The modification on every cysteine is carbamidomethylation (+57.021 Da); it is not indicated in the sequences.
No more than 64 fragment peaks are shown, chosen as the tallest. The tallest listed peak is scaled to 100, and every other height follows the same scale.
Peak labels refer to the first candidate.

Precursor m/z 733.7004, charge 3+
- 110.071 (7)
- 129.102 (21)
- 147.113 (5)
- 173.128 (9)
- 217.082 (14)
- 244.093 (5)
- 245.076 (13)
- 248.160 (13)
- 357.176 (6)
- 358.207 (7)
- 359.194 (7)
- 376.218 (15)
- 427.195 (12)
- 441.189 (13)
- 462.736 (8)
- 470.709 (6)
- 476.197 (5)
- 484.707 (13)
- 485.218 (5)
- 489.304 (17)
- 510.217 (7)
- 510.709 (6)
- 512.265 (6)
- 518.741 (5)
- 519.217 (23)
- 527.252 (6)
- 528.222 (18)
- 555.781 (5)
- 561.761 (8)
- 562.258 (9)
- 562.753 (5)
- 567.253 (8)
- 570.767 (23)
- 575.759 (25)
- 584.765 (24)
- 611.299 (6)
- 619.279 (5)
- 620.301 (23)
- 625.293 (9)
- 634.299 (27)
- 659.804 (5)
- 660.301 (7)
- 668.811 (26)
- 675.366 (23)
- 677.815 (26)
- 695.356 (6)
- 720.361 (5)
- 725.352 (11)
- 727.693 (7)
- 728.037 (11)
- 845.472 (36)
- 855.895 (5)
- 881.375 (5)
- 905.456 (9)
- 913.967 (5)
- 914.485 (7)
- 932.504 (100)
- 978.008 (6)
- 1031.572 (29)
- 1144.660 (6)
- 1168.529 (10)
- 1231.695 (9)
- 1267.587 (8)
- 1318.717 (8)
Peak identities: 110.071 = imm(H), 129.102 = y1-H2O, 147.113 = y1, 217.082 = a2, 244.093 = int. EN, 245.076 = b2, 248.160 = y2, 357.176 = int. LGGE, 358.207 = y3-H2O, 359.194 = y3-NH3, 376.218 = y3, 441.189 = b7++, 476.197 = b8-NH3++, 484.707 = b8++, 489.304 = y4, 519.217 = b9-H2O++, 528.222 = b9++, 575.759 = b10-H2O++, 584.765 = b10++, 625.293 = b11-H2O++, 634.299 = b11++, 668.811 = b12-H2O++, 675.366 = y6, 677.815 = b12++, 695.356 = y19+++, 725.352 = b13-H2O++, 727.693 = precursor-H2O+++, 845.472 = y8, 855.895 = b16++, 881.375 = b7, 905.456 = y17-NH3++, 913.967 = y17++, 914.485 = y9-H2O, 932.504 = y9, 978.008 = y18++, 1031.572 = y10, 1144.660 = y11, 1168.529 = b10, 1231.695 = y12, 1267.587 = b11, 1318.717 = y13
Top candidate: DEKQENHSSLVSLGGEIQTK (0.98)
Formula: C91H151N27O36; Calculated monoisotopic mass: 2198.0815 Da; Error: -1.0 ppm; Bonds covered: 14 of 19; From protein: Zinc finger protein with KRAB and SCAN domains 4 (ZKSCAN4, Q969J2); Observed mass: 2198.079 Da; Order not shown by the fragments: Q4-H7, L13-G14, G15-E16

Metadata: Species of origin: Homo sapiens. The proteins had been digested by trypsin. Ion dissociation was performed by HCD.